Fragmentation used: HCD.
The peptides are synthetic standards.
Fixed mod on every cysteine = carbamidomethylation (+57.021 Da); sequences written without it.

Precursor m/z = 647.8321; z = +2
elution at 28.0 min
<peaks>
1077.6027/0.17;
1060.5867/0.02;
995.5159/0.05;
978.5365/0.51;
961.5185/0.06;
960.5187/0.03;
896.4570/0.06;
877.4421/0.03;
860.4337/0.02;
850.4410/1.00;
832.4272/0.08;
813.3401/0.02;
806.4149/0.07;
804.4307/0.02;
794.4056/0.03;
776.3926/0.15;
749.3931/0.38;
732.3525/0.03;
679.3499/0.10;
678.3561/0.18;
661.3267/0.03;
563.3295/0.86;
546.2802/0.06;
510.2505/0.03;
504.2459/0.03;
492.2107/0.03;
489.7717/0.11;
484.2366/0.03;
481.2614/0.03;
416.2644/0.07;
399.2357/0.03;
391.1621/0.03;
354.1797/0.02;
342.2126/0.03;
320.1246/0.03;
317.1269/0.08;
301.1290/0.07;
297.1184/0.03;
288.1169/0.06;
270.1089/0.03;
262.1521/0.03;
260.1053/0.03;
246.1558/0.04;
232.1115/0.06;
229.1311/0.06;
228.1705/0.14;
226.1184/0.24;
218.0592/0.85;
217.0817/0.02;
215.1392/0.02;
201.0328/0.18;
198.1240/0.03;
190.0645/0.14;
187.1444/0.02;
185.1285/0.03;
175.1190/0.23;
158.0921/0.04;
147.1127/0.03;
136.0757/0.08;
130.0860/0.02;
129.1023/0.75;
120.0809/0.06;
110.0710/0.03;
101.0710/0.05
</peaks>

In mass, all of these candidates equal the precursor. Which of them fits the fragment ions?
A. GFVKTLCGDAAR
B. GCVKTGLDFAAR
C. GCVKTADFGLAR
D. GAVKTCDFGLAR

The peptide is GCVKTADFGLAR (C). Match counts for b and y ions: 3 for A, 10 for B, 12 for C and 5 for D.

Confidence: secure
Fragment ions: 120.0809 imm(F), 158.0921 y1-NH3, 175.1190 y1, 185.1285 internal LA, 190.0645 a2, 218.0592 b2, 228.1705 internal VK, 229.1311 y2-NH3, 232.1115 internal CV-CO, 246.1558 y2, 260.1053 internal CV, 270.1089 internal TAD-H2O, 288.1169 internal TAD, 317.1269 b3, 320.1246 internal DFG, 342.2126 y3-NH3, 391.1621 internal ADFG, 399.2357 y4-NH3, 416.2644 y4, 481.2614 y9-NH3++, 489.7717 y9++, 563.3295 y5, 661.3267 y6-NH3, 678.3561 y6, 749.3931 y7, 832.4272 y8-H2O, 850.4410 y8, 960.5187 y9-H2O, 961.5185 y9-NH3, 978.5365 y9, 1060.5867 y10-NH3, 1077.6027 y10